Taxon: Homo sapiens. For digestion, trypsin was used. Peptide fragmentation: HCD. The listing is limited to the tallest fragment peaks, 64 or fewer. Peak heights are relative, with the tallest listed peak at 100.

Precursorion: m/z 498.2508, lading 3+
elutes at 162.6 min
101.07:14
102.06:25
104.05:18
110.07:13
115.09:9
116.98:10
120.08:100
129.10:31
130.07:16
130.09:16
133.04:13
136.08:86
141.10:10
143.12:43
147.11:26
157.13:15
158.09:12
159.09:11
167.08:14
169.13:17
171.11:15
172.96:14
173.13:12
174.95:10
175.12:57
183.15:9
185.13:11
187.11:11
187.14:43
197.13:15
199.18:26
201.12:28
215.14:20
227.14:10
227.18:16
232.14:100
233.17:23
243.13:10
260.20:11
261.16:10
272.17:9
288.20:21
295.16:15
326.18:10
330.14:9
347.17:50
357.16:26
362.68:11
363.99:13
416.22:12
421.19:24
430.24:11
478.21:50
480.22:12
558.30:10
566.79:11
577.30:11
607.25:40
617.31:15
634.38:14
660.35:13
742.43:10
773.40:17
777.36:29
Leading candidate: FIC(cam)PVVGLEMN(deam)GR
Estimated confidence: 99%
Next best: -
Elemental formula: C65H105N17O19S2; Precursor error: +6.1 ppm; Cleavages seen: 10 of 12; Source protein: Replication termination factor 2 (RTF2, Q9BY42); Residues: 119-131; Species: Homo sapiens; Stretches of unproven order: F1-I2, P4-V5
Fragment matches: 102.06 (imm(E)), 104.05 (imm(M)), 120.08 (imm(F)), 133.04 (imm(C(cam))), 158.09 (y(1)-NH3), 175.12 (y(1)), 232.14 (y(2)), 233.17 (a(2)), 261.16 (b(2)), 330.14 (y(3)-NH3), 347.17 (y(3)), 357.16 (internal-C(cam)PV), 421.19 (b(3)), 478.21 (y(4)), 607.25 (y(5)), 617.31 (b(5)), 773.40 (b(7)), 777.36 (y(7))